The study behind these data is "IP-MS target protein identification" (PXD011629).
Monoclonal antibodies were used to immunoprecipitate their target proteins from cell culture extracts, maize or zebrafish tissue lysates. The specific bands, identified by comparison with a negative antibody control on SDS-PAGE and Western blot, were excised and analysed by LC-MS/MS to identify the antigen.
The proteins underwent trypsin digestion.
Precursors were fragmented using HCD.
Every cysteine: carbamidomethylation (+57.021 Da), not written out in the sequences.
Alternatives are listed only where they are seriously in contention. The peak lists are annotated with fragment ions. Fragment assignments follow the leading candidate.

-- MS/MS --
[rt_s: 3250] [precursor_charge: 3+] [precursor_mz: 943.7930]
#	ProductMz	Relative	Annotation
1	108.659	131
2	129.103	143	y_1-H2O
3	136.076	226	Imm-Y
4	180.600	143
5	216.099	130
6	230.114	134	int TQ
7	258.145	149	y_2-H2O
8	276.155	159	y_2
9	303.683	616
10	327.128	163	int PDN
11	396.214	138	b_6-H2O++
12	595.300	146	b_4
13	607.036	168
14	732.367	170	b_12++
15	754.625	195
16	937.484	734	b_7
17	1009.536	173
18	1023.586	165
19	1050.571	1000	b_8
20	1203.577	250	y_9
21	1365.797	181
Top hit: RYFQLTQLPDNSYIM(+15.99)NFYKDEK
ID confidence: 0.90
Also possible: none
Modified residues: oxidation on M15
Elemental formula: C129H189N31O39S
Theoretical neutral mass: 2828.3480 Da
Cleavages seen: 6 of 21
Source protein: Dedicator of cytokinesis protein 10 (DOCK10, Q96BY6)
Species: Homo sapiens
Measured neutral mass: 2828.357 Da
Order not fixed by the main ion series: R1-Q4, L5-Q7, P9-S12, I14-D20, E21-K22